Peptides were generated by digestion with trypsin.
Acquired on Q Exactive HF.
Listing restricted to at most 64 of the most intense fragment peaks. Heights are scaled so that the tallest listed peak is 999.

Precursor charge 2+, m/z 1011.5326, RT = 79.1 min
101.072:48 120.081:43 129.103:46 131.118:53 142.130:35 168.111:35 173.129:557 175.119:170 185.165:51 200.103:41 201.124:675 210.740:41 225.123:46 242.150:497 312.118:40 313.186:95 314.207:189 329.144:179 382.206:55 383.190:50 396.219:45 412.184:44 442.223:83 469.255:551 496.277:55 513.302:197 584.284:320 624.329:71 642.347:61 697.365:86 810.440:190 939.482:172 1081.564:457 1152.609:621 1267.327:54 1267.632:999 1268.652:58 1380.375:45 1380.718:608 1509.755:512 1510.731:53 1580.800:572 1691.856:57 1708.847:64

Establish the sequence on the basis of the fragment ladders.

The 2+ precursor at m/z 1011.5326 corresponds to a neutral mass of 2021.051 Da.

y ladder from the C-terminus, baseline water + proton = 19.018:
y1 175.119: +156.101 = R
y3 469.255: +294.136 = tentatively F + F
y4 584.284: +115.029 = D
y5 697.365: +113.081 = L/I
y6 810.440: +113.075 = L/I
y7 939.482: +129.042 = E
y9 1081.564: +142.082 = tentatively A + A
y10 1152.609: +71.045 = A
y11 1267.632: +115.023 = D
y12 1380.718: +113.086 = L/I
y13 1509.755: +129.037 = E
y14 1580.800: +71.045 = A
y15 1708.847: +128.047 = Q
The whole peptide (MH+) lies 313.21 above the last y ion, matching a gap (residues unknown)

Stepping through the b ions from the N-terminus, beginning from a proton (1.007):
b2 201.124: +200.117 = a gap (could be L/I + S, or T + V, in either order)
b3 314.207: +113.083 = L/I
b5 513.302: +199.095 = a gap (could be A + Q, in either order)
b6 642.347: +129.045 = E

What the steps support is [200.117]LQAELDA[142.082]ELLD[294.136]R; they leave the rest open. I and L are not distinguished.

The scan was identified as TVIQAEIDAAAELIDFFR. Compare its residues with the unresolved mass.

The gap of 200.117 is TV, calculated 200.116.
The gap of 142.082 is AA, calculated 142.074.
The gap of 294.136 is FF, calculated 294.137.
The whole peptide comes to 2021.047 Da, against 2021.051 measured.

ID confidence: near certain, 99%
Annotation: 175.119 is y(1), 469.255 is y(3), 584.284 is y(4), 697.365 is y(5), 810.440 is y(6), 939.482 is y(7), 1081.564 is y(9), 1152.609 is y(10), 1267.632 is y(11), 1380.718 is y(12), 1509.755 is y(13), 1580.800 is y(14), 1708.847 is y(15), 201.124 is b(2), 314.207 is b(3), 513.302 is b(5), 642.347 is b(6), 496.277 is b(5)-NH3, 624.329 is b(6)-H2O, 173.129 is a(2), 200.103 is QA internal, 242.150 is IQ internal, 313.186 is IQA internal, 329.144 is QAE internal, 101.072 is immonium Q, 120.081 is immonium F